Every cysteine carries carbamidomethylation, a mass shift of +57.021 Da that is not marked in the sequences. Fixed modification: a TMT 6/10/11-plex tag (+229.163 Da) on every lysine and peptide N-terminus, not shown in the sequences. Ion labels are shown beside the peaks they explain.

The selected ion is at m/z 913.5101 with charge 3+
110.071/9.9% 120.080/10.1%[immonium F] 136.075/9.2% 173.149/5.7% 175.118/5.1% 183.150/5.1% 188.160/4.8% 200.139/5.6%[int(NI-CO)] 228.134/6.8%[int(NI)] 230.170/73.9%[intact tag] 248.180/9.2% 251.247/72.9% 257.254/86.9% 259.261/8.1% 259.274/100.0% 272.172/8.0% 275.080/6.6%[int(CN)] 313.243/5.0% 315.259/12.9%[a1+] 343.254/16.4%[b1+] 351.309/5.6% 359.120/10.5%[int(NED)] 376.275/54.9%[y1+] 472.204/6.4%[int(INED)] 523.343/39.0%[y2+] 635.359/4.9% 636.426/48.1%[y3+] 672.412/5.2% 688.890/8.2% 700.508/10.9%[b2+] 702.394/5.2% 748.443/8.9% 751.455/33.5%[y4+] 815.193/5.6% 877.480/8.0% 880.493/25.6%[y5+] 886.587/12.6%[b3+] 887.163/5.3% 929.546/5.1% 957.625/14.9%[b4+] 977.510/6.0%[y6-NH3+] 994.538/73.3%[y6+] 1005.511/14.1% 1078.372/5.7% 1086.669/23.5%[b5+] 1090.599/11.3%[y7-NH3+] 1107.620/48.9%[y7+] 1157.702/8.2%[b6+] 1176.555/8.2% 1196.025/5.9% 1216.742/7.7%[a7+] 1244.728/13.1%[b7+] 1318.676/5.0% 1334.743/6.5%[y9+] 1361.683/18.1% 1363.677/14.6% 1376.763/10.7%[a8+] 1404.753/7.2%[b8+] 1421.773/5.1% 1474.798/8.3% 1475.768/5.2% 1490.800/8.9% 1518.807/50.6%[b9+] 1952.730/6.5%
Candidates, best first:
1. LKWAEASCNIINEDLFK: 99%
Modified residues: only the fixed ones
Monoisotopic mass: 2737.5082 Da
Precursor mass error: +0.1 ppm
Bonds covered: 16 of 16
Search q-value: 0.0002
Residues whose order the peaks leave open: none

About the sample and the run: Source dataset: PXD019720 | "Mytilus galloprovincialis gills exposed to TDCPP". Sample: Mytilus galloprovincialis. The sample: run type: fraction series; material: gills; mixed conditions: control, solvent control (acetone) and TDCPP 10 µg/L at 7 and 28 days; extract: high pH reversed-phase peptide fraction; fraction: fraction 7. Enzymatic digestion was performed using trypsin. Spectra were acquired on LTQ Orbitrap Elite.